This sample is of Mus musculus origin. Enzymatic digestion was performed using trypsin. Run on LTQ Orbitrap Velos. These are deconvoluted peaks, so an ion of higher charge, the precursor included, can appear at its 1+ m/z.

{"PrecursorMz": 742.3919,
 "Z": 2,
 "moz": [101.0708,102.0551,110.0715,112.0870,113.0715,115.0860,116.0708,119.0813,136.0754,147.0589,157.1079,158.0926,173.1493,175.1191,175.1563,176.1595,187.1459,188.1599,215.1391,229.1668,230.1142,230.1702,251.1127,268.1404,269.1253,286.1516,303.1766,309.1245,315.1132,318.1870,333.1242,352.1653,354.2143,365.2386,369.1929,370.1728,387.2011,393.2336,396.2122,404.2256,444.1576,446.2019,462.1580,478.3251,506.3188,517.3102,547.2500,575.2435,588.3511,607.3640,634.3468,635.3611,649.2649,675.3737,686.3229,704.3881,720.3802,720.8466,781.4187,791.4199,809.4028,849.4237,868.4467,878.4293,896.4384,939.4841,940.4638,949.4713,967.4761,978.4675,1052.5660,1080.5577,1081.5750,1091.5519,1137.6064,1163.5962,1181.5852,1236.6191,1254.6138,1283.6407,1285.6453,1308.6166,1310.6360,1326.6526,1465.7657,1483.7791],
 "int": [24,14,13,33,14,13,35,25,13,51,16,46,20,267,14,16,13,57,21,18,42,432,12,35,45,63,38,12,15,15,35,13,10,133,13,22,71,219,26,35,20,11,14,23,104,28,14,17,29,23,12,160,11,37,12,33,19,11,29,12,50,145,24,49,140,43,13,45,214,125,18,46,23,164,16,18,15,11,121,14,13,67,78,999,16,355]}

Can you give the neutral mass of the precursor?
Subtract 1.00728 from the m/z and multiply the result by 2: 1482.769 Da.

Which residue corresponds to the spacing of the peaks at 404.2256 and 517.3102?
The separation is 113.0846, consistent with leucine or isoleucine (L/I) at residue mass 113.0841.

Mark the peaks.
175.12 is y1 +R, 303.18 is y2 +Q, 404.23 is y3 +T, 517.31 is y4 +L, 588.35 is y5 +A, 675.37 is y6 +S, 849.42 is y7 +C[Propionamide], 978.47 is y8 +E, 1091.55 is y9 +L, 393.23 is b1 +[TMT6plex]-Y, 506.32 is b2 +L, 635.36 is b3 +E, 809.40 is b4 +C[Propionamide], 896.44 is b5 +S, 967.48 is b6 +A, 1080.56 is b7 +L, 157.11 is y1-H2O, 158.09 is y1-NH3, 286.15 is y2-NH3, 387.20 is y3-NH3, 878.43 is b5-H2O, 949.47 is b6-H2O, 1163.60 is b8-H2O, 365.24 is a1, 478.33 is a2, 607.36 is a3, 868.45 is a5, 939.48 is a6, 1052.57 is a7, 1483.78 is p, 187.15 is LT-CO internal, 215.14 is LT internal, 230.11 is TQ internal, 315.11 is C[Propionamide]SA-H2O internal, 333.12 is C[Propionamide]SA internal, 101.07 is Imm-Q, 102.06 is Imm-E, 112.09 is Imm-R-NH3, 136.08 is Imm-Y, 230.17 is intact tag

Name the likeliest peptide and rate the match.
[TMT6plex]-YLEC[Propionamide]SALTQR
ID confidence: very high, 99%

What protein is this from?
Ras-related C3 botulinum toxin substrate 1 (Rac1, P63001), residues 154 to 163 (other genes whose proteins hold it: 2).